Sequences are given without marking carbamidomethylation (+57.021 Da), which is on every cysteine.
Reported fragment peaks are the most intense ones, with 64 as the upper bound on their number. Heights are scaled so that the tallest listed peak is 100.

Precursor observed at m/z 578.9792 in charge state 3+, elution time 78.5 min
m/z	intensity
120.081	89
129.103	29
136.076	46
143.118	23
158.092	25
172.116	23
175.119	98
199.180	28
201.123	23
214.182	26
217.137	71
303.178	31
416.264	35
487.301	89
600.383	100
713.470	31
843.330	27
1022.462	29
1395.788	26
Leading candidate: DLHDGVQQELIALGAR (very likely, 90%)
Mods: none; Formula: C74H123N23O25; Share of listed intensity explained: 54%; Precursor neutral mass: 1733.916 Da; Order taken from the database: D1-E9, G14-A15
Peak assignments: y1-17 (158.092) | y1 (175.119) | a2 (201.123) | y3 (303.178) | y4 (416.264) | y5 (487.301) | y6 (600.383) | y7 (713.470) | b9 (1022.462)

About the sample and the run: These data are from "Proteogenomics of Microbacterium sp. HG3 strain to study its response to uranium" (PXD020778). The sample analysed here came from Microbacterium sp. Conditions of this sample: strain: HG3. The digestion used trypsin. Instrument = Q Exactive HF.